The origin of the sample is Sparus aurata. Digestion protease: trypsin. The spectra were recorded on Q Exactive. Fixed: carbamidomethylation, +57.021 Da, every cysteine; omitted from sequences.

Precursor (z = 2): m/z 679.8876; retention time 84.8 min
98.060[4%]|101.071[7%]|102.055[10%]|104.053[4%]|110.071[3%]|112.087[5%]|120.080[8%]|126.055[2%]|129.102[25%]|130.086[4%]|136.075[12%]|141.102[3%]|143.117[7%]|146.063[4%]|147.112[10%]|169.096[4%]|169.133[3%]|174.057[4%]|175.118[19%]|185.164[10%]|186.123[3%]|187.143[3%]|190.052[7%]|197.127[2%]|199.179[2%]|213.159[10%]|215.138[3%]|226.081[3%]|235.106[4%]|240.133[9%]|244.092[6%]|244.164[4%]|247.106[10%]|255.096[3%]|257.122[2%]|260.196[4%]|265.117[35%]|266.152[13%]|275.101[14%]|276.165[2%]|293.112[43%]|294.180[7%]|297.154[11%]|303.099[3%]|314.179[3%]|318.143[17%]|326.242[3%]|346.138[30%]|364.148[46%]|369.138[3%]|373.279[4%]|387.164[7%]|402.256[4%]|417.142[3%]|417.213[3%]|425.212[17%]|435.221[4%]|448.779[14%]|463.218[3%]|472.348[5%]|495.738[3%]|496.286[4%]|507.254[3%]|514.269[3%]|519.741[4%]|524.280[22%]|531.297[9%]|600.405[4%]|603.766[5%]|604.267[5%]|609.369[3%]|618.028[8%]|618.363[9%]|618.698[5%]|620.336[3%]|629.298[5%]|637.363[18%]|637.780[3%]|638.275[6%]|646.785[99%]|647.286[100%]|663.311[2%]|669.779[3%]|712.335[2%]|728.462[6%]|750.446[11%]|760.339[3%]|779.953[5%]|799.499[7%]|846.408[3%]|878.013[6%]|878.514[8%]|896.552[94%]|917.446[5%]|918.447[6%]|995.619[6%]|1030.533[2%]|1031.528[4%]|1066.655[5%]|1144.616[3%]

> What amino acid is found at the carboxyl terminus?
Lysine, symbol K.

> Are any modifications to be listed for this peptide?
Modifications to report: none.

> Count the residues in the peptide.
It contains 12 residues.

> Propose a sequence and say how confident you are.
{"EYAVPAQQVLLK": 0.99}

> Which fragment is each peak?
m/z 896.552: y8
m/z 364.148: b3
m/z 293.112: b2
m/z 265.117: a2
m/z 346.138: b3-18
m/z 129.102: y1-18
m/z 524.280: PAQQV internal
m/z 637.363: PAQQVL internal
m/z 425.212: PAQQ internal
m/z 448.779: y8^2+
m/z 275.101: b2-18
m/z 136.075: imm. Y
m/z 297.154: PAQ internal
m/z 102.055: a1
m/z 147.112: y1
m/z 101.071: imm. Q
m/z 799.499: y7
m/z 995.619: y9
m/z 728.462: y6
m/z 1066.655: y10
m/z 472.348: y4
m/z 435.221: a4
m/z 130.086: y1-17
m/z 600.405: y5
m/z 373.279: y3
m/z 260.196: y2
m/z 463.218: b4
m/z 326.242: VLL internal

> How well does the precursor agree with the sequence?
Calculation gives m/z 679.8876, hence an error of +0.1 ppm.